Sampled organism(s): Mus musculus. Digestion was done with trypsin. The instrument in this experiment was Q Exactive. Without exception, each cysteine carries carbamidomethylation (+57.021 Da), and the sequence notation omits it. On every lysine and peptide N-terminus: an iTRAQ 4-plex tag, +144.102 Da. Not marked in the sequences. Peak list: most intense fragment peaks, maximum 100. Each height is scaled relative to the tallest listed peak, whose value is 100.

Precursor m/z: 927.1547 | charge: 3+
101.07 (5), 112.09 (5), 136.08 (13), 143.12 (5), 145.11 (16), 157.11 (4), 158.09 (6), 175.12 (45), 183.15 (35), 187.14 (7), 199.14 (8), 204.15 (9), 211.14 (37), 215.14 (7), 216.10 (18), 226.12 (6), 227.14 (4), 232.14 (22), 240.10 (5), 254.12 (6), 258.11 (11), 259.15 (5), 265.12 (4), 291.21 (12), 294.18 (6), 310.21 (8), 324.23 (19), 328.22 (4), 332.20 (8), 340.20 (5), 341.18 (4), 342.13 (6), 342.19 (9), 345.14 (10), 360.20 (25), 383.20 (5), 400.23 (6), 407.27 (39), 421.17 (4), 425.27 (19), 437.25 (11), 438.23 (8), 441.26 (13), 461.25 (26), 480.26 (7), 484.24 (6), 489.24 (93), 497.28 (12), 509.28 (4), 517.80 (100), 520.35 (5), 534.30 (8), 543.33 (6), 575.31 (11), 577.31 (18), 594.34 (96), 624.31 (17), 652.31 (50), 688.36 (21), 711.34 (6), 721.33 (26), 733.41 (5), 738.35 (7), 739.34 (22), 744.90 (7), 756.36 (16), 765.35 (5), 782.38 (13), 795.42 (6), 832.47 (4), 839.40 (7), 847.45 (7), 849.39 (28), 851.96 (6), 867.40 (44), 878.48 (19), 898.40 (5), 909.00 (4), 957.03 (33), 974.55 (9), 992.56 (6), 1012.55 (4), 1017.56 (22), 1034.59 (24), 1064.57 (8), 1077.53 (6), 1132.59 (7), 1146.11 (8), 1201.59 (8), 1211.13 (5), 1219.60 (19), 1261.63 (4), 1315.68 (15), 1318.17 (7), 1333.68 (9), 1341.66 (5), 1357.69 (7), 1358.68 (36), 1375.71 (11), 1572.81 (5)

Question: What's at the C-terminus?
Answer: Residue: arginine (R).

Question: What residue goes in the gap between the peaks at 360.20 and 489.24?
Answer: Difference 129.04, in line with glutamate (E) (residue mass 129.04).

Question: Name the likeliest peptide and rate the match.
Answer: SQEYSQPLLTIPEDGLNRPPPQR
ID confidence: 99%
Also possible: none found

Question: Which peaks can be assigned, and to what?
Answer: y1 +R 175.12, y3 +PQ 400.23, y4 +P 497.28, y5 +P 594.34, y9 1034.59, y9^2 517.80, y10^2 +D 575.31, y12 +PE 1375.71, y12^2 688.36, y13^2 +I 744.90, y14^2 +T 795.42, y15^2 +L 851.96, y17^2 +PL 957.03, y19^2 +SQ 1064.57, y20^2 +Y 1146.11, b1 +S 232.14, b2 +Q 360.20, b3 +E 489.24, b4 +Y 652.31, b5 +S 739.34, b6 +Q 867.40, b8 +PL 1077.53, y1-H2O 157.11, y1-NH3 158.09, y3-NH3 383.20, y4-NH3 480.26, y5-NH3 577.31, y6-NH3 733.41, y7-NH3 847.45, y9-NH3 1017.56, y9-NH3^2 509.28, y10-NH3 1132.59, y11-NH3 1261.63, y12-H2O 1357.69, y12-NH3 1358.68, y14-NH3 1572.81, y18-NH3^2 1012.55, b2-H2O 342.19, b5-H2O 721.33, b6-H2O 849.39, a1 204.15, a2 332.20, a3 461.25, a4 624.31, a5 711.34, a6 839.40, PL-CO internal 183.15, LT-CO internal 187.14, PL internal 211.14, LT internal 215.14, SQ internal 216.10, QP internal 226.12, QE-H2O internal 240.10, QE internal 258.11, LLT-H2O internal 310.21, PLL internal 324.23, LLT internal 328.22, PED internal 342.13, QEY internal 421.17, PLLT internal 425.27, GLNR internal 441.26, imm. Q 101.07, imm. R-NH3 112.09, imm. Y 136.08, intact tag 145.11

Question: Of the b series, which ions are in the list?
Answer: b1, b2, b3, b4, b5, b6 and b8.

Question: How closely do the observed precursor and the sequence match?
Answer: The expected m/z is 927.1547, making the error 0.0 ppm.

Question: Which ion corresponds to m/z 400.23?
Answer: m/z 400.23 corresponds to y3, i.e. the last 3 residues (PQR), charge 1+.

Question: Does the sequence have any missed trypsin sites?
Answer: It has none.